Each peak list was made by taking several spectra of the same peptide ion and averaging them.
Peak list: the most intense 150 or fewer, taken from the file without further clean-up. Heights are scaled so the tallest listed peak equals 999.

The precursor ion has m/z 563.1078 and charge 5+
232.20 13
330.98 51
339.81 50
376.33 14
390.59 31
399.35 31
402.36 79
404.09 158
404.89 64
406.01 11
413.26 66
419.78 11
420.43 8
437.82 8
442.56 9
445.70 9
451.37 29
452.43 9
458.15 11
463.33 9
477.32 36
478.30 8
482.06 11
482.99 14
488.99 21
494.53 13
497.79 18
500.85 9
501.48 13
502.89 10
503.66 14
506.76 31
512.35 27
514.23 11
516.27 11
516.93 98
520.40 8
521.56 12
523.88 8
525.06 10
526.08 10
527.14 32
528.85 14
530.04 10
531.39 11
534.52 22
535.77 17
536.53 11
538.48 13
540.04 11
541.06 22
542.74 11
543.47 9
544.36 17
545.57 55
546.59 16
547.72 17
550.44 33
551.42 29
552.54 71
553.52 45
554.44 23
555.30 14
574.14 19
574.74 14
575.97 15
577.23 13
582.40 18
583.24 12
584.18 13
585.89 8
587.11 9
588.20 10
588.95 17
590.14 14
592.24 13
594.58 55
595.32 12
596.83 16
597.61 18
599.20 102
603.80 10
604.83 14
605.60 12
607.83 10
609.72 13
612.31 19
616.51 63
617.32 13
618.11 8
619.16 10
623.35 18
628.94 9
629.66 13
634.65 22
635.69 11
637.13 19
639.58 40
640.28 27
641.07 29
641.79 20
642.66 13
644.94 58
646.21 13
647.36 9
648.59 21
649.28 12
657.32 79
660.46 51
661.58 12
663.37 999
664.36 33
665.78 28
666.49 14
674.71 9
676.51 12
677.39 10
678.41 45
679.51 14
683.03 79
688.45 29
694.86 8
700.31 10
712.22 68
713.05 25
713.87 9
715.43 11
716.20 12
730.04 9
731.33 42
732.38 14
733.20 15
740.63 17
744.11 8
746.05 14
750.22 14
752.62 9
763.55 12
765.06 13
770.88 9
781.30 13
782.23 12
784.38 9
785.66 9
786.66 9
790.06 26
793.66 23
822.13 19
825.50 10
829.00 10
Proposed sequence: [+304.2054]-ASNTFPTPLDVSNK[+304.2054]DDVAVGR
Match confidence: 99%
Close rivals: none close
Elemental formula: C108[13C]14H199N33[15N]2O40
Residues the ladder does not order: A1-T4, P6-L9, D10-V11, S12-K14, D16-V17, A18-R21
Identified fragments: 402.36 (y4), 616.51 (y6), 731.33 (y7), 683.03 (y10^2), 790.06 (y12^2), 663.37 (y16^3), 678.41 (b4), 599.20 (y6-NH3), 617.32 (y6 iso1), 679.51 (b4 iso1), 732.38 (y7 iso1)

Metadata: The sample under study is from Arabidopsis thaliana. Fragmentation by CID. MS2 resolution: low (0.5 m/z tolerance).